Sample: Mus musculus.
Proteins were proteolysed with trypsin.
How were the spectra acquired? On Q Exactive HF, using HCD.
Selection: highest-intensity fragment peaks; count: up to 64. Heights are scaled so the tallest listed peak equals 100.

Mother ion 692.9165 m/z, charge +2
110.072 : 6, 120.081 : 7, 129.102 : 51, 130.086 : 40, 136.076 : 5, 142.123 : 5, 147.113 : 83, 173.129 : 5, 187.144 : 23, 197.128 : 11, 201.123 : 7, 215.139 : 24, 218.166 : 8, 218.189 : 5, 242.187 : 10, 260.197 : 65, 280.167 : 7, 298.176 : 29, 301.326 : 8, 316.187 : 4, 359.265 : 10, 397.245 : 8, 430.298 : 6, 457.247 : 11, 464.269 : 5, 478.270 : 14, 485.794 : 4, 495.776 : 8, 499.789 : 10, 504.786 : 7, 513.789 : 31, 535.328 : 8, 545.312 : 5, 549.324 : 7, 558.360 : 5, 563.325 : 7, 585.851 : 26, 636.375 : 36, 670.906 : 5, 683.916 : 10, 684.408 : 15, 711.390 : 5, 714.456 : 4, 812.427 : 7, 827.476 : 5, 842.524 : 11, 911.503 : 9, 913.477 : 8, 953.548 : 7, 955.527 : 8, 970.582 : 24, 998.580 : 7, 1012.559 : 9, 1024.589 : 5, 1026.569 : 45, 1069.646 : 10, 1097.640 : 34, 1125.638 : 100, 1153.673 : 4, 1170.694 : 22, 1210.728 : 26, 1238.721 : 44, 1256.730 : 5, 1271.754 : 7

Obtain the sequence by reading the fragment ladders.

With a charge of 2+, the precursor at m/z 692.9165 amounts to 1383.818 Da as a neutral molecule.

y ladder (C-terminus first), start = water + proton (19.018):
y1 147.113: +128.095 = K
y2 260.197: +113.084 = L/I
y3 359.265: +99.068 = V
y4 430.298: +71.033 = A
y? 558.360: +128.062 = a gap that fits Q, or A + G (order open)
y? 714.456: +156.096 = R
y? 842.524: +128.068 = Q
y? 970.582: +128.058 = Q
y? 1069.646: +99.064 = V
y? 1170.694: +101.048 = T
y? 1271.754: +101.060 = T
From the end of the y ladder to the whole peptide (MH+): 113.07 = L/I

Beginning at a proton (1.007), read the b ions from the N-terminus:
b2 215.139: +214.132 = a gap that fits L/I + T (order open)
b3 316.187: +101.048 = T
b? 827.476: +511.289 = an unread stretch
b? 955.527: +128.051 = a gap that fits Q, or A + G (order open)
b? 1026.569: +71.042 = A
b? 1125.638: +99.069 = V
b? 1238.721: +113.083 = L/I
Going from the last b ion to the whole peptide (MH+ minus water): 128.09 = K

These singly charged ions give only part of the sequence: LTTVQQR[128.051]AVLK. L is written for L/I.

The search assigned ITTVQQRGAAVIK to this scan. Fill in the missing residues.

Gap 128.051 -> GA (128.059)
Its calculated mass is 1383.820 Da, and the precursor gives 1383.818.

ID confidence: confident
What each peak is:
129.102: y_1-H2O
130.086: y_1-NH3
147.113: y_1
173.129: internal-TV-CO
187.144: a_2
197.128: b_2-H2O
201.123: internal-TV
215.139: b_2
242.187: y_2-H2O
260.197: y_2
298.176: b_3-H2O
316.187: b_3
359.265: y_3
397.245: b_4-H2O
430.298: y_4
478.270: b_9++
485.794: y_9++
504.786: b_10-H2O++
513.789: b_10++
535.328: y_10++
558.360: y_6
563.325: b_11++
585.851: y_11++
636.375: y_12++
683.916: precursor-H2O++
684.408: precursor-NH3++
714.456: y_7
827.476: b_7
842.524: y_8
953.548: y_9-NH3
955.527: b_9
970.582: y_9
998.580: a_10
1026.569: b_10
1069.646: y_10
1097.640: a_11
1125.638: b_11
1153.673: y_11-NH3
1170.694: y_11
1210.728: a_12
1238.721: b_12
1271.754: y_12